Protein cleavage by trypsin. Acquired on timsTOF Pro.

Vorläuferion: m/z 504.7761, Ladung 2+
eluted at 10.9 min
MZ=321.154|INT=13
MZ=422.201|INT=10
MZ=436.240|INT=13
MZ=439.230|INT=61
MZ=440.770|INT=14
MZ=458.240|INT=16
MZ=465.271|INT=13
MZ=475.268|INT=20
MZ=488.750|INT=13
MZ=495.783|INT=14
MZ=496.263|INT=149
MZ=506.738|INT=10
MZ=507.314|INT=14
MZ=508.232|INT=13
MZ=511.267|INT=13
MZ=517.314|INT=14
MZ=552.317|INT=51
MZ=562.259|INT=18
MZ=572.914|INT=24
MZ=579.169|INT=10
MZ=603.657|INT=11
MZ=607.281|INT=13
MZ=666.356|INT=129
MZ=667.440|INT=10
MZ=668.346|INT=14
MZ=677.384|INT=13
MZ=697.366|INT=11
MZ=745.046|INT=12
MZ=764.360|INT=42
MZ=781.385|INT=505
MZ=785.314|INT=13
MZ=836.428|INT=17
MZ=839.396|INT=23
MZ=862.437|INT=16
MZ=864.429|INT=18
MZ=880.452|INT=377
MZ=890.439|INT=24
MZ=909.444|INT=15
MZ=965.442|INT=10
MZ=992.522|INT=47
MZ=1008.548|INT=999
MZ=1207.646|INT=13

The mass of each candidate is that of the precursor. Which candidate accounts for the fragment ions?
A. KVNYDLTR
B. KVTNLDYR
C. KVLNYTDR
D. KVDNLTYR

It is D, KVDNLTYR. Match counts for b and y ions: 2 for A, 2 for B, 2 for C and 5 for D.

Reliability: 0.99
What each peak is: 1008.548 -> precursor; 781.385 -> y6; 880.452 -> y7; 496.263 -> precursor-NH3++; 666.356 -> y5; 439.230 -> y3; 552.317 -> y4; 764.360 -> y6-NH3; 862.437 -> y7-H2O; 321.154 -> y2-NH3; 422.201 -> y3-NH3